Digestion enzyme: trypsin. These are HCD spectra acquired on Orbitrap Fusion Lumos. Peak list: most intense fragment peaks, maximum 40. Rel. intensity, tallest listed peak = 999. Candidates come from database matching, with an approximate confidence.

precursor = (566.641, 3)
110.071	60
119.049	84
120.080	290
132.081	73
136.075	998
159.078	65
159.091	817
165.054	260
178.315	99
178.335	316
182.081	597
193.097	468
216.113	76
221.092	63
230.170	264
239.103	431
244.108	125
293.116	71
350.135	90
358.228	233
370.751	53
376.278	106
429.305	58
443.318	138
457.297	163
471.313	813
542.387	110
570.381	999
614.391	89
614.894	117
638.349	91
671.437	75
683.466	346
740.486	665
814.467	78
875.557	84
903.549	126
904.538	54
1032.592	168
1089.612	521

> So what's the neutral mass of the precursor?
1696.901 Da [(m/z − 1.00728) × 3].

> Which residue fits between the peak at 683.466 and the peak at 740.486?
Measured gap 57.020 versus residue mass 57.021: a match to glycine (G).

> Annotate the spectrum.
y1 182.08 | y2 239.10 | b2 358.23 | b3 471.31 | b4 570.38 | b5 683.47 | b6 740.49 | b7 903.55 | b8 1032.59 | b9 1089.61 | y2-18 221.09 | a3 443.32 | a4 542.39 | a7 875.56 | int. GW-28 216.11 | int. GW 244.11 | int. GYE 350.14 | immonium Y 136.08 | immonium W 159.09 | intact tag 230.17

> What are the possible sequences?
[TMT6plex]-GALVLGYEGWLAGY
Confidence: very strong, 99%
Lower-ranked matches: -

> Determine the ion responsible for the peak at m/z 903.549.
m/z: 903.549 | Ion: b7 | Description: the first 7 residues (GALVLGY), charge 1+

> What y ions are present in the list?
y1 and y2.

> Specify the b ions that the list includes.
b2, b3, b4, b5, b6, b7, b8 and b9.

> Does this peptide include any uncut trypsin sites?
No.